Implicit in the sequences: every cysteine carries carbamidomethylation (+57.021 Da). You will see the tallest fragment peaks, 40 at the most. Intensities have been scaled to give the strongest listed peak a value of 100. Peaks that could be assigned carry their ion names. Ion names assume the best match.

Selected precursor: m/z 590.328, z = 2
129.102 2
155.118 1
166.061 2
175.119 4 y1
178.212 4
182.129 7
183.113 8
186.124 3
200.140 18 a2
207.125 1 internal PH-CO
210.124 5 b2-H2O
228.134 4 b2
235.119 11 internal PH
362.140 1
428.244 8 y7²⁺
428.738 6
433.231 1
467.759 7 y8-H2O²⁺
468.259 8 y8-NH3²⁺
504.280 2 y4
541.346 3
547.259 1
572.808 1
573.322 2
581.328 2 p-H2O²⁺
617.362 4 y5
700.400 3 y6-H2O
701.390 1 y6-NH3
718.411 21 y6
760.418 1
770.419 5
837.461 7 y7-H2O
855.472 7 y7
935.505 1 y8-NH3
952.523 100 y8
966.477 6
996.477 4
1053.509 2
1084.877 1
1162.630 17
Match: QVPHTLESLR
How sure: secure
Modified residues: none
Chemical formula: C51H86N16O16
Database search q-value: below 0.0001
Protein: Probable ribosome production factor 1 (LOC113494628, A0A7E5VKM8)
Protein's organism: Trichoplusia ni
Measured neutral mass: 1178.641 Da
Order not fixed by the main ion series: Q1-V2, E7-L9

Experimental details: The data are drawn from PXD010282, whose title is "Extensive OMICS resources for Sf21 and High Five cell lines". Species listed for the study: Spodoptera frugiperda and Trichoplusia ni. Sample conditions: strain: High Five; material: cells; extract: tryptic peptides, high pH reversed-phase prefractionated; method: MaxQuant Andromeda peak list, HCD FTMS. The enzyme used for digestion was trypsin. Processing: isotope clusters collapsed and converted to charge 1; other peaks left as measured.